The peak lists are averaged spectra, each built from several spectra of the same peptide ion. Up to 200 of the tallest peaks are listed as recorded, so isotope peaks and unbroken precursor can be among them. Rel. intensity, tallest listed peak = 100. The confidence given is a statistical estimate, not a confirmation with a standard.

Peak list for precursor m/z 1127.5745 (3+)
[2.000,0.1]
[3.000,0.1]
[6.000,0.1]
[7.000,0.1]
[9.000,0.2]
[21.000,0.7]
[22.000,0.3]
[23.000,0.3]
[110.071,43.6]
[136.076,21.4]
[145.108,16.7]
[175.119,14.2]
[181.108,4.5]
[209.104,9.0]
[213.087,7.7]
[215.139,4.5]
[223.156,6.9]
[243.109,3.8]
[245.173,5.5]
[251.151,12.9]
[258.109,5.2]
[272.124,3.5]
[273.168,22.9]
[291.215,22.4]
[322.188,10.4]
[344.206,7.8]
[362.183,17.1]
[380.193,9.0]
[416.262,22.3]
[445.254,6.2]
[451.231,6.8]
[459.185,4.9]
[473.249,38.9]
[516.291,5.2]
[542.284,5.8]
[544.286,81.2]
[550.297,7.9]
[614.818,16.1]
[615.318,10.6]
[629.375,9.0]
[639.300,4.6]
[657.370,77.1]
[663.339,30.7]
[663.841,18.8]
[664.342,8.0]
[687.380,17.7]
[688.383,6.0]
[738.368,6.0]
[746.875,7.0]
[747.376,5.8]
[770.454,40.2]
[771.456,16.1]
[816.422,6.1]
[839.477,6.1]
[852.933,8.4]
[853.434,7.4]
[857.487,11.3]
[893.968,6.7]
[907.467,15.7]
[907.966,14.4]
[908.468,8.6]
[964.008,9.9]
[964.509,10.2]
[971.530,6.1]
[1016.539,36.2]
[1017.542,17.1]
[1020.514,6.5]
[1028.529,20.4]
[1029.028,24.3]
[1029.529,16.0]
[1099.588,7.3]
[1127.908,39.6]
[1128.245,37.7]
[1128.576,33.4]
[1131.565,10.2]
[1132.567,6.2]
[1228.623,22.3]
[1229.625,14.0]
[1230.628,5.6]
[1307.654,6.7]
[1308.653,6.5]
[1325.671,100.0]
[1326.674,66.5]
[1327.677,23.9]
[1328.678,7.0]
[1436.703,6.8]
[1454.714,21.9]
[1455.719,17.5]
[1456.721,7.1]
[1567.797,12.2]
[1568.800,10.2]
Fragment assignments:
- y1, 175.119
- y4, 416.262
- y7, 687.380
- y8, 816.422
- y10, 1016.539
- y11, 1131.565
- y12(2+), 614.818
- y13, 1325.671
- y13(2+), 663.339
- y14, 1454.714
- y15, 1567.797
- y16(2+), 852.933
- b1, 273.168
- b2, 344.206
- b3, 473.249
- b4, 544.286
- b5, 657.370
- b6, 770.454
- b7, 857.487
- b8, 971.530
- b9, 1099.588
- b10, 1228.623
- b15(2+), 907.467
- b16(2+), 964.008
- b17(2+), 1028.529
- y13-H2O, 1307.654
- y14-H2O, 1436.703
- b7-H2O, 839.477
- a1, 245.173
- a3, 445.254
- a4, 516.291
- a5, 629.375
- internal AH-CO, 181.108
- internal AH, 209.104
- internal PD, 213.087
- internal TL, 215.139
- internal HL-CO, 223.156
- internal NQ, 243.109
- internal HL, 251.151
- internal QE, 258.109
- internal AEA, 272.124
- internal LAH, 322.188
- internal HLE-H2O, 362.183
- internal HLE, 380.193
- internal AHLE, 451.231
- internal SNQE, 459.185
- internal PPDSLE, 639.300
- immonium H, 110.071
- immonium Y, 136.076
- cleaved tag, 145.108
- y12(2+) iso1, 615.318
- y13(2+) iso1, 663.841
- y13(2+) iso2, 664.342
- y7 iso1, 688.383
- b6 iso1, 771.456
- y16(2+) iso1, 853.434
- b15(2+) iso1, 907.966
- b15(2+) iso2, 908.468
- b16(2+) iso1, 964.509
- y10 iso1, 1017.542
- b17(2+) iso1, 1029.028
- b17(2+) iso2, 1029.529
- y11 iso1, 1132.567
- b10 iso1, 1229.625
- b10 iso2, 1230.628
- y13-H2O iso1, 1308.653
- y13 iso1, 1326.674
- y13 iso2, 1327.677
- y13 iso3, 1328.678
- y14 iso1, 1455.719
- y14 iso2, 1456.721
- y15 iso1, 1568.800
First choice: (+144.10)-QAEAILSNQEYTLAHLEPPDSLEAAEAGIR
Assignment confidence: confident, 99%
Mods: an iTRAQ 4-plex tag on the N-terminus; Formula: C144[13C]3H234N39[15N]O51; Bonds covered: 21 of 29; Order not fixed by the main ion series: Y11-A14, S21-L22, A24-E26, A27-I29

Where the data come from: Sample: Plasmodium falciparum. MS2 fragmentation method: HCD.